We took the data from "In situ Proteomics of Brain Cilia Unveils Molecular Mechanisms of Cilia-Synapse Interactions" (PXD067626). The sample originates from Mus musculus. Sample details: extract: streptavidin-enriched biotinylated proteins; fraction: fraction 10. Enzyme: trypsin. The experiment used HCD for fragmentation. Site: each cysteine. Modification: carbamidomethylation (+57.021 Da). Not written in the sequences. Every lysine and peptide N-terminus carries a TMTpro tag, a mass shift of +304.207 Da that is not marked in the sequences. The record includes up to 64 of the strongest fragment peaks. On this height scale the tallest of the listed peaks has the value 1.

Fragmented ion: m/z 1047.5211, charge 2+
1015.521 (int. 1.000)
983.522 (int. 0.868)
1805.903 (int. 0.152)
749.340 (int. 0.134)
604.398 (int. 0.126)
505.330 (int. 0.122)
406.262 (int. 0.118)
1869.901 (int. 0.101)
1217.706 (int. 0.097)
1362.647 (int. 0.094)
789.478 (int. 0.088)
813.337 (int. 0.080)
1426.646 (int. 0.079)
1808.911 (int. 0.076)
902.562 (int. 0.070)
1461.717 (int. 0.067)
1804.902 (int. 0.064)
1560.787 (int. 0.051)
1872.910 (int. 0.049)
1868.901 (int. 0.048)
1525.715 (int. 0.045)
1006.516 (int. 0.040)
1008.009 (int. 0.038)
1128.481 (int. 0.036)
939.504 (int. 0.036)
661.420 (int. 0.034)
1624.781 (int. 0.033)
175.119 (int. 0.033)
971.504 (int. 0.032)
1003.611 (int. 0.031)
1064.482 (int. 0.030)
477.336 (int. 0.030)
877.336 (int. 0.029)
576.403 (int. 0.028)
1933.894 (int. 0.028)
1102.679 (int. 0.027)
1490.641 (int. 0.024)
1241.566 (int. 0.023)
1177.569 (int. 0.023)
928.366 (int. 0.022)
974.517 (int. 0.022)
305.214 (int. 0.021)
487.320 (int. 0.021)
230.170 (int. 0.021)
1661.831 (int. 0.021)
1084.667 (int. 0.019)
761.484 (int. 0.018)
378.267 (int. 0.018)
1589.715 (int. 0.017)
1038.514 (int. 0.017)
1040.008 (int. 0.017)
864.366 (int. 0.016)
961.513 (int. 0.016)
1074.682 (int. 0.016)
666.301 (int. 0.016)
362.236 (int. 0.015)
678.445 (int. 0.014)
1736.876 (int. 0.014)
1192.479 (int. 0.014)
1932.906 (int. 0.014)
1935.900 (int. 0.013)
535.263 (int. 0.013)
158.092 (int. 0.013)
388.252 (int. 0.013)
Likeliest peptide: TVVGQITVDM(ox)M(ox)YGGMR - 0.40; else TVVGQITVDMM(ox)YGGM(ox)R - 0.30; else TVVGQITVDM(ox)MYGGM(ox)R - 0.30
Positional isomers that this scan does not fully resolve.
Explained peaks, taking the likeliest candidate:
ion	m/z
y1-NH3	158.092
y1	175.119
cleaved tag	305.214
a1	378.267
b1	406.262
a2	477.336
b2-H2O	487.320
b2	505.330
a3	576.403
b3	604.398
b4	661.420
y6-CH4SO	666.301
a5	761.484
b5	789.478
y7-CH4SO	813.337
y7	877.336
b6	902.562
y8-CH4SO	928.366
b7	1003.611
p-CH4SO(2+)	1015.521
p-H2O(2+)	1038.514
a8	1074.682
b8-H2O	1084.667
b8	1102.679
y10-CH4SO	1128.481
y10	1192.479
b9	1217.706
y11-CH4SO	1241.566
y13-CH4SO	1426.646
y13	1490.641
y14-CH4SO	1525.715
y14	1589.715
y15-CH4SO	1624.781